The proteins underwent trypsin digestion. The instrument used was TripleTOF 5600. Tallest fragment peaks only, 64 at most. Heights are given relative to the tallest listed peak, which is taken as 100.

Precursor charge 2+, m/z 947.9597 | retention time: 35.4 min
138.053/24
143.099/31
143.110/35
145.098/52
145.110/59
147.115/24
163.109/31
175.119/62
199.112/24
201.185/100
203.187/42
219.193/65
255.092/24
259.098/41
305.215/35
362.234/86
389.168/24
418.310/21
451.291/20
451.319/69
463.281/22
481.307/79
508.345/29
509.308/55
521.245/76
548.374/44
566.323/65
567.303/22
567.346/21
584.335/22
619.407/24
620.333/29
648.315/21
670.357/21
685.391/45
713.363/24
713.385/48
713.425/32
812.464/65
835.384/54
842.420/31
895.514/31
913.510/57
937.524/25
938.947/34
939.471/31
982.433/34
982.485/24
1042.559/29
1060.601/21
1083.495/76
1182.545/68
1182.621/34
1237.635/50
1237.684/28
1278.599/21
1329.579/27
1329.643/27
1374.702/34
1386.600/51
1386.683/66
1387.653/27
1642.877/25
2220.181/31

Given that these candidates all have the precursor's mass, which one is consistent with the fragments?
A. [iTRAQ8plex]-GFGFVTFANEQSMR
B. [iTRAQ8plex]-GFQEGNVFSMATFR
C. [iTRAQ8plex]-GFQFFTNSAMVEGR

Best fit: A
Match counts for b and y ions: 16 for A, 4 for B and 4 for C.

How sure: 99%
Peak assignments:
362.234 b1
481.307 a2
1083.495 y9
521.245 y4
1182.545 y10
1386.683 y12
812.464 b5
566.323 b3
175.119 y1
913.510 b6
509.308 b2
835.384 y7
713.385 b4
685.391 a4
305.215 cleaved tag
1374.702 b10
938.947 prec-H2O++
982.433 y8
895.514 b6-H2O
939.471 prec-NH3++
1042.559 b7-H2O
1329.643 y11
1060.601 b7